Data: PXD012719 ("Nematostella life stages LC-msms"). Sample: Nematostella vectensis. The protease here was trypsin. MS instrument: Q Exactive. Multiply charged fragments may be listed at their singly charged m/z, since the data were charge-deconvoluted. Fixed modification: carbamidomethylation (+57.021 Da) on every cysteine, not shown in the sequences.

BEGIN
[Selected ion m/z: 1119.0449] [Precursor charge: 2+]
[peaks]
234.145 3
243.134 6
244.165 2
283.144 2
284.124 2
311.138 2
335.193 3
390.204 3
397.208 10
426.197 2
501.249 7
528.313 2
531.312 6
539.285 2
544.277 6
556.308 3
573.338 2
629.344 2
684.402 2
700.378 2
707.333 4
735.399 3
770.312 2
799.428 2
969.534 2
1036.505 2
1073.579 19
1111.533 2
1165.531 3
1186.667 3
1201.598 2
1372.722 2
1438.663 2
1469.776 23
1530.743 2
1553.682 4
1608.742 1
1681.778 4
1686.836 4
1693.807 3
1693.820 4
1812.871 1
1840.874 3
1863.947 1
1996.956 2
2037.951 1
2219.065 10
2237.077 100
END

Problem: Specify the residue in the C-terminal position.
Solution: K = lysine.

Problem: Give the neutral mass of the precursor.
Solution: Taking the proton mass 1.00728 off the m/z and then multiplying by 2 gives 2236.075 Da.

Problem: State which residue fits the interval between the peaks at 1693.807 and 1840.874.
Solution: That is a gap of 147.067, so it matches phenylalanine (F) (residue mass 147.068).

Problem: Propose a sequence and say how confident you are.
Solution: KAENIKDCLESELYFYSK (0.99)

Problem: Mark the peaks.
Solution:
ion	m/z
y2	234.145
y3	397.208
b4-NH3	426.197
a5	528.313
b5-NH3	539.285
y4	544.277
b5	556.308
b6	684.402
y5	707.333
b7	799.428
y8	1036.505
y9	1165.531
b10	1201.598
y11	1438.663
b13	1530.743
y12	1553.682
y13	1681.778
b14	1693.807
a15	1812.871
b15	1840.874
y16	2037.951
parent	2237.077

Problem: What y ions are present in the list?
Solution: y2, y3, y4, y5, y8, y9, y11, y12, y13 and y16.